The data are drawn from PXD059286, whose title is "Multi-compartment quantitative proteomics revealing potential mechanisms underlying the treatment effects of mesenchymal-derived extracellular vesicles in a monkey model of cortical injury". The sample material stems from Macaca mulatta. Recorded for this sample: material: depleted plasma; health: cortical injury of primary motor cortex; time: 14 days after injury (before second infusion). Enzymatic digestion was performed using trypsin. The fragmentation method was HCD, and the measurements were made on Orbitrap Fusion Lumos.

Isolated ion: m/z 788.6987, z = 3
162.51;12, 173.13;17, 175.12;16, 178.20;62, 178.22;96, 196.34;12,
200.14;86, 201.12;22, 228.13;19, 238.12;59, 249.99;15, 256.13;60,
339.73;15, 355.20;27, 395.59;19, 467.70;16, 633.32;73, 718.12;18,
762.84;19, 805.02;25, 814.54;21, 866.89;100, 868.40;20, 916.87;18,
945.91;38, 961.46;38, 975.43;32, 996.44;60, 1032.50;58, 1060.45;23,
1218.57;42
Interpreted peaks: 175.12 -> y1, 633.32 -> y5, 961.46 -> y8, 1032.50 -> y9, 1218.57 -> y10, 866.89 -> y14(2+), 945.91 -> y16(2+), 996.44 -> y17(2+), 256.13 -> b3-H2O, 355.20 -> b4-H2O, 173.13 -> TV-CO internal, 201.12 -> TV internal
Ranked matches:
  ATTVTGTPC[Carbamidomethyl]QEWAAQEPHSHR [0.90]
Modifications: carbamidomethylation on C9; Error: +1.3 ppm; Matched intensity: 48%; Backbone bonds with an ion: 8 of 20; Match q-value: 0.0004; Protein: Plasminogen (PLG, P12545); Protein positions: 494-514; Protein's organism: Macaca mulatta; Order not shown by the fragments: A1-V4, G6-T7, P8-E11, A14-E16, P17-H20